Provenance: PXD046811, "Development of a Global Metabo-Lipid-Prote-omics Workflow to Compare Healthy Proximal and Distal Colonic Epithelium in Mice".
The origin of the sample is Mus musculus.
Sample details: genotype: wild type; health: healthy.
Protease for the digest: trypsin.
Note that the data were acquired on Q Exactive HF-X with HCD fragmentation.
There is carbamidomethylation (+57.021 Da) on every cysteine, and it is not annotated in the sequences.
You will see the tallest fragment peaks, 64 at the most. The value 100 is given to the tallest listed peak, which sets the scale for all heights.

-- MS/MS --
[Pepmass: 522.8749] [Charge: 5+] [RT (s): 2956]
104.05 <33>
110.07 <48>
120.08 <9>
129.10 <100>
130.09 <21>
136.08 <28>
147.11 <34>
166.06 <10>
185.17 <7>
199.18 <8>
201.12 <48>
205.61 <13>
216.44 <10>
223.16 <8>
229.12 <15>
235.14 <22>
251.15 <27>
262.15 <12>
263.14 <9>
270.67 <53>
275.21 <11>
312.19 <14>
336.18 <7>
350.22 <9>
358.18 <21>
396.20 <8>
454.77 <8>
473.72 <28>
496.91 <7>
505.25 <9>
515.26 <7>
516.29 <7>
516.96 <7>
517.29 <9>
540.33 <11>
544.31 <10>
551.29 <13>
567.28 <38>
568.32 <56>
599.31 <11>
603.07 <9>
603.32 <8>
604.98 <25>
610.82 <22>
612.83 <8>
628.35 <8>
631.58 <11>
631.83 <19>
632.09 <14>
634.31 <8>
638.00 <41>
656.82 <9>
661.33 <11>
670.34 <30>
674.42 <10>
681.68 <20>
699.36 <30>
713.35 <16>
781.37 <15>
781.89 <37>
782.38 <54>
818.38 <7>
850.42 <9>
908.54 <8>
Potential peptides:
1. SNRPLMVIHHLDECPHSQALKK	confident
PTMs: only the fixed ones | Calculated monoisotopic mass: 2609.3319 Da | Cleavage: one end was not made by the enzyme | Residues the ladder does not order: S1-R3, P4-L5, H10-L11, E13-C14, P15-H16, S17-L20
Peak labels:
  147.11 y1
  275.21 y2
  674.42 y6
  908.54 y8
  454.77 y8^2+
  599.31 y10^2+
  656.82 y11^2+
  781.89 y13^2+
  850.42 y14^2+
  567.28 y14^3+
  604.98 y15^3+
  638.00 y16^3+
  681.68 y17^3+
  358.18 b3
  568.32 b5
  699.36 b6
  129.10 y1-18
  130.09 y1-17
  551.29 b5-17
  201.12 internal LD-28
  223.16 internal IH-28
  229.12 internal LD
  251.15 internal IH
  104.05 imm M
  110.07 imm H